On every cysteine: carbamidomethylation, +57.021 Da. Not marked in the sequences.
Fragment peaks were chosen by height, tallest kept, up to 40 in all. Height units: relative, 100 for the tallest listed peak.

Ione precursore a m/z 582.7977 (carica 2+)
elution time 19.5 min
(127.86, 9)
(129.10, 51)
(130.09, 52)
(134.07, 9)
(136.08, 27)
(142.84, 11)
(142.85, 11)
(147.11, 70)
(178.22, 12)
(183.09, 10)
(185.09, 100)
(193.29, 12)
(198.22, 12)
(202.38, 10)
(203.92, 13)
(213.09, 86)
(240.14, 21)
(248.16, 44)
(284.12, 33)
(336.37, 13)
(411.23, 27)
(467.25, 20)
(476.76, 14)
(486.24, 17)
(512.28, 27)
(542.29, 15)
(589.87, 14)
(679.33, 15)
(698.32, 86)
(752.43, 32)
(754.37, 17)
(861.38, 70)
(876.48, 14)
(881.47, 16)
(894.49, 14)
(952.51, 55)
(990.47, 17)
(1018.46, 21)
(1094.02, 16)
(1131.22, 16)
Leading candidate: [Delta:H(2)C(2)]-DAAENKVYTK 80%
Measured neutral mass: 1163.581 Da
Peaks accounted for: 129.10: y1-H2O, 130.09: y1-NH3, 136.08: imm. Y, 147.11: y1, 185.09: a2, 213.09: b2, 248.16: y2, 284.12: b3, 411.23: y3, 476.76: y8 2+, 512.28: y9 2+, 752.43: y6, 754.37: b7, 881.47: y7, 952.51: y8

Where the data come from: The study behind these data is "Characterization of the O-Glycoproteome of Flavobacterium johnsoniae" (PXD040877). The sample analysed here came from Flavobacterium johnsoniae UW101. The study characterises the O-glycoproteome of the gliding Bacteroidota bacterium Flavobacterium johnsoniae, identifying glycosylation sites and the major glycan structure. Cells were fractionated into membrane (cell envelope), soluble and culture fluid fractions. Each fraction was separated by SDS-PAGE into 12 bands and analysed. The sample: strain: UW101; extract: SDS-PAGE gel bands, trypsin digest. The protein sample was treated with trypsin for digestion. Mass spectrometer used: Orbitrap Fusion Lumos.